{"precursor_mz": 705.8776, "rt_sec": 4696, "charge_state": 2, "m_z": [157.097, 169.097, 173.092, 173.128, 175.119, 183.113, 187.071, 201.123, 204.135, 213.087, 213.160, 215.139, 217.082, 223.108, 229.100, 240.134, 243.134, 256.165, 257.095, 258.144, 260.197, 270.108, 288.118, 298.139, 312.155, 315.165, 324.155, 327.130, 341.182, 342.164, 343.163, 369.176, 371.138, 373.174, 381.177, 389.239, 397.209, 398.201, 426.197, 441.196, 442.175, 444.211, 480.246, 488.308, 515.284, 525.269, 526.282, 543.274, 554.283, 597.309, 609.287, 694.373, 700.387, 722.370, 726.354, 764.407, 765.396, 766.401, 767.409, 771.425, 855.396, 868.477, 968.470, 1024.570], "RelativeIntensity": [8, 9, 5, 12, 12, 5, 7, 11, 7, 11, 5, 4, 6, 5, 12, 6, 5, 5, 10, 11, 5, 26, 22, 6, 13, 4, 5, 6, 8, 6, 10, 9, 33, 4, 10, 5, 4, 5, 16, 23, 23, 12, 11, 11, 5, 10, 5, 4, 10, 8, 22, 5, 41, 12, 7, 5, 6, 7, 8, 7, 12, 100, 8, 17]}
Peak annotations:
b2: 187.071
internal-TVG-H2O: 240.134
internal-VGV: 256.165
internal-TVG: 258.144
y2: 260.197
b3-H2O: 270.108
b3: 288.118
internal-PDV: 312.155
b4-H2O: 369.176
internal-DTVG: 373.174
internal-PAPD: 381.177
y3: 389.239
b5-H2O: 426.197
internal-PDVE: 441.196
b5: 444.211
internal-PAPDV: 480.246
y4: 488.308
a6: 515.284
b6-H2O: 525.269
b6: 543.274
internal-PDVEI: 554.283
internal-PAPDVE: 609.287
y6: 700.387
y7: 771.425
y8: 868.477
y10: 1024.570
First choice: ADTVGVPAPDVEIK [0.99]
Chemical formula: C62H103N15O22
Error: +0.3 ppm
Matched intensity: 56%
Bonds covered: 10 of 13
Source protein: AMP-binding enzyme (SPO3296, Q5LNB6)
Protein positions: 404-417
Protein's organism: Ruegeria pomeroyi
Residues the ladder does not order: A1-D2, P9-D10, I13-K14

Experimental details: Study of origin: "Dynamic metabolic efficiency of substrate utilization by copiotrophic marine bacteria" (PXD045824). The study covers Alteromonas macleodii and Ruegeria pomeroyi DSS-3. The sample: strain: DSS-3; material: cells; medium: glucose + acetate. Proteins were subjected to digestion with trypsin. The spectra were recorded on Orbitrap Fusion.